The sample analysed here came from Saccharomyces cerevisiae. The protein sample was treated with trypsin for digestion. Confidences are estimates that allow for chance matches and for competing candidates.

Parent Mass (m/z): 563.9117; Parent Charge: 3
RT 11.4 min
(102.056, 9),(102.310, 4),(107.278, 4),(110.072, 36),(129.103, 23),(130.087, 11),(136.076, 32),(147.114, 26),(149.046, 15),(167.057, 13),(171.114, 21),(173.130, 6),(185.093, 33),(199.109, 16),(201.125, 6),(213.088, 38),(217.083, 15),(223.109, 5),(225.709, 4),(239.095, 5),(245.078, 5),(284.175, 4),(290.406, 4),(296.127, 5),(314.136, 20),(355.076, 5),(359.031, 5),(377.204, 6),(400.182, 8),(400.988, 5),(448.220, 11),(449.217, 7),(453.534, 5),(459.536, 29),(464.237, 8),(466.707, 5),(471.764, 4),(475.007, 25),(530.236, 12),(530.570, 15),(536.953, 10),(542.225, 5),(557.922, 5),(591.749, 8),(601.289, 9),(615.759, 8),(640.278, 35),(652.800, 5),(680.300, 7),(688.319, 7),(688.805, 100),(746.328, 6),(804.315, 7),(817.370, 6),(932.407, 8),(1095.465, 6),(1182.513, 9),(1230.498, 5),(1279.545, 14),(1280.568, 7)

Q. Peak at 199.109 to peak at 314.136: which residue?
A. Peak-to-peak difference 115.027; matches aspartate (D), residue mass 115.027.

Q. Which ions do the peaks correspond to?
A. 147.114 (y1) | 377.204 (y3) | 464.237 (y4) | 601.289 (y5) | 688.319 (y6) | 817.370 (y7) | 932.407 (y8) | 466.707 (y8^2+) | 1095.465 (y9) | 1182.513 (y10) | 591.749 (y10^2+) | 1279.545 (y11) | 640.278 (y11^2+) | 688.805 (y12^2+) | 459.536 (y12^3+) | 746.328 (y13^2+) | 530.236 (y14^3+) | 199.109 (b2) | 314.136 (b3) | 129.103 (y1-18) | 130.087 (y1-17) | 400.182 (y7-18^2+) | 680.300 (y12-17^2+) | 296.127 (b3-18) | 171.114 (a2) | 185.093 (int(PS)) | 213.088 (int(PD)) | 217.083 (int(ES)) | 245.078 (int(DE)) | 102.056 (Imm-E) | 110.072 (Imm-H) | 136.076 (Imm-Y) | 530.570 (y14^3+ isotope)

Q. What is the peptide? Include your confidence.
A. {"TPDPPSYDESHSTEK": "99%"}